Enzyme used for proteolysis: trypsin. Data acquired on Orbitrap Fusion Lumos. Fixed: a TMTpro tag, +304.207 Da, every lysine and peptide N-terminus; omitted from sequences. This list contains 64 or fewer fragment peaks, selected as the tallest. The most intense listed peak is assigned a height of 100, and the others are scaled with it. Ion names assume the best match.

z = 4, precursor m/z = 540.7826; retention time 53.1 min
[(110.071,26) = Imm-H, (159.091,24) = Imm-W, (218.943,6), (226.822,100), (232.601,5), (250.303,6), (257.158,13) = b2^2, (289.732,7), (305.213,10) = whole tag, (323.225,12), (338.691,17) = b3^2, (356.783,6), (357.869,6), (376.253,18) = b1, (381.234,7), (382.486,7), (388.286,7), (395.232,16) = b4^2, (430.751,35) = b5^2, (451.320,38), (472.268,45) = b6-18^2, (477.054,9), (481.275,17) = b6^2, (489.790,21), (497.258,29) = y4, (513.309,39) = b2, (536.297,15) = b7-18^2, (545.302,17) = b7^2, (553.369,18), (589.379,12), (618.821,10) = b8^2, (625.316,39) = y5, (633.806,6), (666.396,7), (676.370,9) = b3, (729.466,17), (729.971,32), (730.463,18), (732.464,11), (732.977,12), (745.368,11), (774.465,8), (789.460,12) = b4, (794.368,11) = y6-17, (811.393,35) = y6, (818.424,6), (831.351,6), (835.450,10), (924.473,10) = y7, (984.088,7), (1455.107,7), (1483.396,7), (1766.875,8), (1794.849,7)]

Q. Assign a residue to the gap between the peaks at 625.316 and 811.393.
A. The step is 186.077; tryptophan (W) has residue mass 186.079 and matches it.

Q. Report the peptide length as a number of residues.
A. 15 residues long.

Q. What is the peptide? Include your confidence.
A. AHYLATQM(+15.99)IWQANHR, 0.99

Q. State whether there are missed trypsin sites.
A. The peptide contains none.

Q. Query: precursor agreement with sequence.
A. Taking 540.7828 as the calculated m/z, the error equals -0.3 ppm.

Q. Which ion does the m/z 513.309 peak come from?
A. The peak at m/z 513.309 is assigned to b2, which represents the first 2 residues (AH), charge 1+.

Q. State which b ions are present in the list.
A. b1, b2, b3, b4, b5, b6, b7 and b8.